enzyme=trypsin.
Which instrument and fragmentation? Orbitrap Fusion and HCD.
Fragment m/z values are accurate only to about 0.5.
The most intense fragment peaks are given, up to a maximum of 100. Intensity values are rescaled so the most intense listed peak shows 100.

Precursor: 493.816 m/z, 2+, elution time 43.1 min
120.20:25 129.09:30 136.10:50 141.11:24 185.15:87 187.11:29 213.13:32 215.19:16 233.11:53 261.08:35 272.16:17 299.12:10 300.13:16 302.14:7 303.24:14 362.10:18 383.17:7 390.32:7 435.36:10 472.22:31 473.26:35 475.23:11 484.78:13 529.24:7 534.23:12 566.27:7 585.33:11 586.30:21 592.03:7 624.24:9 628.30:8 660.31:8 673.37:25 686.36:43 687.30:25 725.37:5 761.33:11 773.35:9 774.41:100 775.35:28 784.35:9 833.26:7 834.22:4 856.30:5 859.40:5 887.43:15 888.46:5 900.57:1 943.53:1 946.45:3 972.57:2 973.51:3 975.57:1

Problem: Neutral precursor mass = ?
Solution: 985.617 Da. Working: subtract the proton mass 1.00728 from the m/z, then multiply by 2.

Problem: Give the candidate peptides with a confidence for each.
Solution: VLTSLGLGVK [99%]

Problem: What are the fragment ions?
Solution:
- y_8, 774.41
- a_2, 185.15
- y_5, 473.26
- b_2, 213.13
- y_1-H2O, 129.09
- y_8 isotope, 775.35
- y_7, 673.37
- y_6, 586.30
- y_9, 887.43
- y_3, 303.24
- p-H2O(2+), 484.78
- y_9-H2O(2+), 435.36
- b_4-H2O, 383.17
- y_9 isotope, 888.46

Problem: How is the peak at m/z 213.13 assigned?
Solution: m/z 213.13 = b_2; the first 2 residues (VL), charge 1+.

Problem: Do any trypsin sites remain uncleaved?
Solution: None were missed.

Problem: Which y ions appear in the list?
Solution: y3, y5, y6, y7, y8 and y9.